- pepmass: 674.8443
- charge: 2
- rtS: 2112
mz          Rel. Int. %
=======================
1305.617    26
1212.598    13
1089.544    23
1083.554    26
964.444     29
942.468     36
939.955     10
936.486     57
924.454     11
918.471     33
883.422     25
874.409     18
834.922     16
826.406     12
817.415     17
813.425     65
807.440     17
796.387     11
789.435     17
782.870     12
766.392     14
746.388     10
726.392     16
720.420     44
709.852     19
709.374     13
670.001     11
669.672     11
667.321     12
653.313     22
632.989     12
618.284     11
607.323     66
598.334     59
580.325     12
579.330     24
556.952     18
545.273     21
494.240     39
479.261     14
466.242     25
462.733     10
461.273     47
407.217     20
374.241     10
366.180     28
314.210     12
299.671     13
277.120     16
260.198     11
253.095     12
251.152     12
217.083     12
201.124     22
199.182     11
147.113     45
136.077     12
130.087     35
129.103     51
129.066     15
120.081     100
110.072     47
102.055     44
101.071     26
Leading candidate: MKFSEFLYQR (high)
Modifications: none; Chemical formula: C63H93N15O16S; Calculated mass: 1347.6645 Da; Precursor mass error: +7.0 ppm; Matched intensity: 28%; Source protein: Oligoendopeptidase F (DEACI_1068, A0A8S0Y288); Residues: 1-10; Taxon: Acididesulfobacillus acetoxydans; Order taken from the database: M1-K2, Y8-R10
Fragment assignments: 101.071: imm Q; 102.055: imm E; 120.081: imm F; 136.077: imm Y; 407.217: b3; 462.733: y7-H2O++; 466.242: y3; 494.240: b4; 545.273: y8++; 579.330: y4; 709.374: y5-NH3; 726.392: y5; 883.422: b7; 924.454: y7-H2O; 942.468: y7; 1089.544: y8

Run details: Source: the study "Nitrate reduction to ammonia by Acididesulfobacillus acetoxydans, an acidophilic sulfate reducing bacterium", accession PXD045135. Derived from Acididesulfobacillus acetoxydans. Conditions of this sample: strain: DSM 29876; material: cells; medium: anoxic basal medium with glycerol and yeast extract; time: mid-exponential phase; treatment: nitrate as electron acceptor (20 mM nitrate). Enzyme used for proteolysis: trypsin. Data were collected with HCD fragmentation on Orbitrap Exploris 480.